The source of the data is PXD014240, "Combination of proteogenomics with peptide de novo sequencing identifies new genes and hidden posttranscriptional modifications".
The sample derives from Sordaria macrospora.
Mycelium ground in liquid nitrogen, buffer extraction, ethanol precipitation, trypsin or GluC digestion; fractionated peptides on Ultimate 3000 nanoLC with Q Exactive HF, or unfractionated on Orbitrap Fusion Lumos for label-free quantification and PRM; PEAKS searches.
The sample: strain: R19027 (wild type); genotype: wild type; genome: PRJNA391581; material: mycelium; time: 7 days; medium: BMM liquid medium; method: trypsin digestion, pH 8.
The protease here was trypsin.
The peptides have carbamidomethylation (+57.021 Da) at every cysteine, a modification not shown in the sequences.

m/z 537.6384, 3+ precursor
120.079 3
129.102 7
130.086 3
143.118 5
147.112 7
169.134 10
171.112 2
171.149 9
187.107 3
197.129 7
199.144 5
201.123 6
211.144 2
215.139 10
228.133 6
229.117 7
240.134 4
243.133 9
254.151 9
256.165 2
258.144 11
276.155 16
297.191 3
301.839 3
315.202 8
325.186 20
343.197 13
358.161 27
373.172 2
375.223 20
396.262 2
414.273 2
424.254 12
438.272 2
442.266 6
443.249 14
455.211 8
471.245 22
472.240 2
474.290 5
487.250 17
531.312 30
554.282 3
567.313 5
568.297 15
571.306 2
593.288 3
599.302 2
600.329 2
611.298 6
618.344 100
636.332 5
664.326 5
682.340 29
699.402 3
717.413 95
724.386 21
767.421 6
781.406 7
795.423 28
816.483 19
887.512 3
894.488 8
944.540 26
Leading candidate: IEDIPVGAVVSGVVEK (99%)
Modifications: none | Molecular formula: C72H123N17O24 | Monoisotopic mass: 1609.8927 Da | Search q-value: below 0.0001 | From protein: rRNA biogenesis protein RRP5 (SMACR_00089, A0A8S8ZGI9) | Precursor neutral mass: 1609.893 Da | Residues whose order the peaks leave open: I1-E2
Fragment matches: 147.11 [y1] | 276.16 [y2] | 375.22 [y3] | 474.29 [y4] | 531.31 [y5] | 618.34 [y6] | 717.41 [y7] | 816.48 [y8] | 887.51 [y9] | 944.54 [y10] | 243.13 [b2] | 358.16 [b3] | 471.25 [b4] | 568.30 [b5] | 724.39 [b7] | 795.42 [b8] | 894.49 [b9] | 129.10 [y1-H2O] | 130.09 [y1-NH3] | 258.14 [y2-H2O] | 600.33 [y6-H2O] | 699.40 [y7-H2O] | 215.14 [a2] | 443.25 [a4] | 143.12 [AV-CO internal] | 169.13 [PV-CO internal] | 171.11 [AV internal] | 171.15 [VV-CO internal] | 187.11 [VS internal] | 197.13 [PV internal] | 199.14 [VV internal] | 201.12 [DI-CO internal] | 211.14 [IP internal] | 228.13 [VGA internal] | 229.12 [DI internal] | 254.15 [PVG internal] | 256.17 [GVV internal] | 325.19 [PVGA internal] | 343.20 [VVSG internal] | 424.25 [PVGAV internal] | 455.21 [EDIP internal]